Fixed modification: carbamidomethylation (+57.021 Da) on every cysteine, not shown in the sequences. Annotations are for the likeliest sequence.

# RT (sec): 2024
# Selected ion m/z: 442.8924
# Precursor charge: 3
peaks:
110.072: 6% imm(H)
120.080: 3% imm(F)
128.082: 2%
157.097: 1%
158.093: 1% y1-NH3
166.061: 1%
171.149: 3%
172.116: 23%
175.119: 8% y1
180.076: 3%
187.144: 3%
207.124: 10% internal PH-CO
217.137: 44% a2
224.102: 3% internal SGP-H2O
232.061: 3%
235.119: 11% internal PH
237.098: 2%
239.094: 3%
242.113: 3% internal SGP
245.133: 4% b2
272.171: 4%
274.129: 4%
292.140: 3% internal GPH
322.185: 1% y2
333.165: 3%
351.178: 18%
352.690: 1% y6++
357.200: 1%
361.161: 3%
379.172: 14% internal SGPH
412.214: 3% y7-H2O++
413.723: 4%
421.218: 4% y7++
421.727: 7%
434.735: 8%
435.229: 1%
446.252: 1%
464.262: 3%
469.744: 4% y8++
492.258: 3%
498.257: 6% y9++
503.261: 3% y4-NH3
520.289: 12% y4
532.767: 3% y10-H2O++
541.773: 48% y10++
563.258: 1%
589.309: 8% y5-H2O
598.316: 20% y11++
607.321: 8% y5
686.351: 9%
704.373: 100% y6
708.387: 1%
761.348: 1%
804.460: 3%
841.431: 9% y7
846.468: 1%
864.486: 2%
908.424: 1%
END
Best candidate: MLSGPHPSPTFR (high, 99%)
PTMs: none
Molecular formula: C59H91N17O16S
Monoisotopic mass: 1325.6550 Da
Backbone bonds with an ion: 10 of 11
Organism: Homo sapiens
Neutral mass: 1325.655 Da

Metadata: The sample was sourced from Homo sapiens. Digestion: trypsin. Fragment ions were generated by HCD.